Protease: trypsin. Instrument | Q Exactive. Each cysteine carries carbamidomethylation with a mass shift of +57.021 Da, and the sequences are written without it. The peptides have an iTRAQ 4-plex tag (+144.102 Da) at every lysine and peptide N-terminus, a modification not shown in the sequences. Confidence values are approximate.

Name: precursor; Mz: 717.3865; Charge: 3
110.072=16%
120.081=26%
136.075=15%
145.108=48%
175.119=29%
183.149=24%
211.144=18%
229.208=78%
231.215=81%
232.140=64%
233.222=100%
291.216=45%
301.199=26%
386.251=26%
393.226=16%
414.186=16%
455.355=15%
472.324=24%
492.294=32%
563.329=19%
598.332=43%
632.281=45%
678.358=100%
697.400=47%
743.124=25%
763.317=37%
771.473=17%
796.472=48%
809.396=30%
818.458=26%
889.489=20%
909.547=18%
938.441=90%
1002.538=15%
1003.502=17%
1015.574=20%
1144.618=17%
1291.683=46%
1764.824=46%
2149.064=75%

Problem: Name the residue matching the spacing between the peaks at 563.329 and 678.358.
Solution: The peaks are 115.029 apart, matching aspartate (D) with residue mass 115.027.

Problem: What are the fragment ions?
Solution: 678.358: b5 | 938.441: b7 | 145.108: cleaved tag | 492.294: b3 | 809.396: b6 | 818.458: y6 | 120.081: Imm-F | 889.489: y7 | 563.329: b4 | 393.226: b2

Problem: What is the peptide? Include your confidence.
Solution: TFVADMEPLIAMKPDAL
Certainty: confident